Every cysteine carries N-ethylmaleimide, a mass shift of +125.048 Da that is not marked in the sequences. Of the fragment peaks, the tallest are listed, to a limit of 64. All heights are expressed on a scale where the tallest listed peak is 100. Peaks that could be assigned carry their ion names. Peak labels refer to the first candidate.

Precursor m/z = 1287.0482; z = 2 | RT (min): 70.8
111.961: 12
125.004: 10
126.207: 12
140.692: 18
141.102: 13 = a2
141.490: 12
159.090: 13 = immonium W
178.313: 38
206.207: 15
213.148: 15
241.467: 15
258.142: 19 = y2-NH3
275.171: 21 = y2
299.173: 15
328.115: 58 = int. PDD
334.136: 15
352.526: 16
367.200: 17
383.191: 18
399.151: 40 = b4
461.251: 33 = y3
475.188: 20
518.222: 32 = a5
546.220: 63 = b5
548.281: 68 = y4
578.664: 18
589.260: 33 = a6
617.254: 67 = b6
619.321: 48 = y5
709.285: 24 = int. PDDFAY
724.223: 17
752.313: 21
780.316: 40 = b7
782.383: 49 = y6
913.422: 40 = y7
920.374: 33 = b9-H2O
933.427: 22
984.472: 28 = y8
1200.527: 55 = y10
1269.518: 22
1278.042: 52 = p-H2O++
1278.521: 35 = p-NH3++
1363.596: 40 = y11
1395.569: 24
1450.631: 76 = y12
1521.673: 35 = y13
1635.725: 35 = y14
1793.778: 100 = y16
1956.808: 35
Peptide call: APDDFAYGTNASYSEAMYASWQK (99%)
Modified residues: none | Chemical formula: C115H157N27O39S | Theoretical neutral mass: 2572.0853 Da | Explained intensity: 74% | Backbone bonds with an ion: 16 of 22 | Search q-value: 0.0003 | Order not fixed by the main ion series: A1-D4, G8-T9, S14-E15, Q22-K23

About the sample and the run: The study covers Yarrowia lipolytica and Rhodotorula toruloides. The sample: strain: IFO0880; material: cells; method: label-free data-dependent acquisition, Orbitrap Fusion Lumos. The proteins had been digested by trypsin. The data were collected using HCD fragmentation.